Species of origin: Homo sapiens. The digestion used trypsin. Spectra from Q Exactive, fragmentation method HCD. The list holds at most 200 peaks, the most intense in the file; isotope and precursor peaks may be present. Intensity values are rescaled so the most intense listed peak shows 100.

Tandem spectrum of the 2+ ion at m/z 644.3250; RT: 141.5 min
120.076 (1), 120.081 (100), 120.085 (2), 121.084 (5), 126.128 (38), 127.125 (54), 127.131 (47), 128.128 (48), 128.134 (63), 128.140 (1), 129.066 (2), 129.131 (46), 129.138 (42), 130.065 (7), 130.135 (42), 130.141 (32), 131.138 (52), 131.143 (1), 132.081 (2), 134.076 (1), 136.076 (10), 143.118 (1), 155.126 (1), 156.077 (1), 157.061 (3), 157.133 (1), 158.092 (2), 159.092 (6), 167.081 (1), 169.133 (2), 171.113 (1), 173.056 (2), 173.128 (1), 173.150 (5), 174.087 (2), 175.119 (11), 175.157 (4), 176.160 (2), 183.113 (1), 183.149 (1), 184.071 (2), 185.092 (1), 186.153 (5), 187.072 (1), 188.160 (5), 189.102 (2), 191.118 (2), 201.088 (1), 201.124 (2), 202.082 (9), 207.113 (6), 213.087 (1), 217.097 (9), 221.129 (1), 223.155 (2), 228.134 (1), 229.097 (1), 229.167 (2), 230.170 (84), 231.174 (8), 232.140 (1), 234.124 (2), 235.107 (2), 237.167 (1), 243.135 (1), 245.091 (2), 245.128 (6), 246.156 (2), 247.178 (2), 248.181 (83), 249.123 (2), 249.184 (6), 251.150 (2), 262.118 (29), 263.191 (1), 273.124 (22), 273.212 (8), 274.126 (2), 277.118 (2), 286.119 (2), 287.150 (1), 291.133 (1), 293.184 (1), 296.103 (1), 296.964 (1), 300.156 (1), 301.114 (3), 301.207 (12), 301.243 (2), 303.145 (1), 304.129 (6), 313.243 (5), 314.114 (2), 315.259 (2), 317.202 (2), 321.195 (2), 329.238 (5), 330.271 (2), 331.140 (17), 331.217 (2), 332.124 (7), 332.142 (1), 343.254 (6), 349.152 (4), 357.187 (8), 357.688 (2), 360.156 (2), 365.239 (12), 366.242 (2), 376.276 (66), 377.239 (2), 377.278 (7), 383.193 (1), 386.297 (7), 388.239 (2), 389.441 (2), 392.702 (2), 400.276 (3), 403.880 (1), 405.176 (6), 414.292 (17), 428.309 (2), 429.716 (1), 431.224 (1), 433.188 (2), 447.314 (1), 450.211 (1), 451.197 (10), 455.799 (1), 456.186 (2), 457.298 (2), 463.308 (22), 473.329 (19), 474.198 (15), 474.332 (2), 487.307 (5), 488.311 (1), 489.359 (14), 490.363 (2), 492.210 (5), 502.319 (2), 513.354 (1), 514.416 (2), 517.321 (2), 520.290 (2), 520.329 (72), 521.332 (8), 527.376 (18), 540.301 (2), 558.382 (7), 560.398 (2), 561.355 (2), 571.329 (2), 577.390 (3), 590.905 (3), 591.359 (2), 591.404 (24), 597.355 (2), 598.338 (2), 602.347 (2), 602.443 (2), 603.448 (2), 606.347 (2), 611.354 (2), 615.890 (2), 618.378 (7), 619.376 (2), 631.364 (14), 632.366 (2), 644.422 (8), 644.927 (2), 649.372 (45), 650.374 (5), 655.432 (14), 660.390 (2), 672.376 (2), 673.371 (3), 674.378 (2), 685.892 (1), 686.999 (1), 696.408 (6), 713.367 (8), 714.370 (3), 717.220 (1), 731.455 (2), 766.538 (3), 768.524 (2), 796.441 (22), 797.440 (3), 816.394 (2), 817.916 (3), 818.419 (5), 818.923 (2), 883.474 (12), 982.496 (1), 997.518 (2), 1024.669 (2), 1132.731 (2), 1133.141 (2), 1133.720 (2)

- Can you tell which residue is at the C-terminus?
  Lysine, symbol K.

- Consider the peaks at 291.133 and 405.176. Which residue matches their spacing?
  The interval measures 114.043 and matches asparagine (N), residue mass 114.043.

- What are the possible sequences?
  [Acetyl]-TFNSFEGSK[TMT6plex]
P(correct): 99%

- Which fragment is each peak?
  120.081  imm. F
230.170  tag ion
520.329  y3
376.276  y1
128.134  reporter ion
127.125  reporter ion
131.138  reporter ion
128.128  reporter ion
127.131  reporter ion
129.131  reporter ion
649.372  y4
129.138  reporter ion
130.135  reporter ion
126.128  reporter ion
130.141  reporter ion
463.308  y2
273.124  b2-H2O
796.441  y5
331.140  int(FNS-H2O)
474.198  b4-H2O
631.364  y4-H2O
883.474  y6
521.332  y3 isotope
231.174  tag ion isotope
377.278  y1 isotope
405.176  b3
650.374  y4 isotope
121.084  imm. F isotope
492.210  b4
349.152  int(FNS)
797.440  y5 isotope
502.319  y3-H2O
274.126  b2-H2O isotope
997.518  y7
632.366  y4-H2O isotope
131.143  reporter ion
332.142  int(FNS-H2O) isotope
291.133  b2
128.140  reporter ion

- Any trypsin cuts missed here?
  Missed cleavages: none.

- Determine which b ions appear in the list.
  b2, b3 and b4.

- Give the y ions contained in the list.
  y1, y2, y3, y4, y5, y6 and y7.

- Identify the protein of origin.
  E3 ubiquitin-protein ligase XIAP (XIAP, P98170), residues 2 to 10.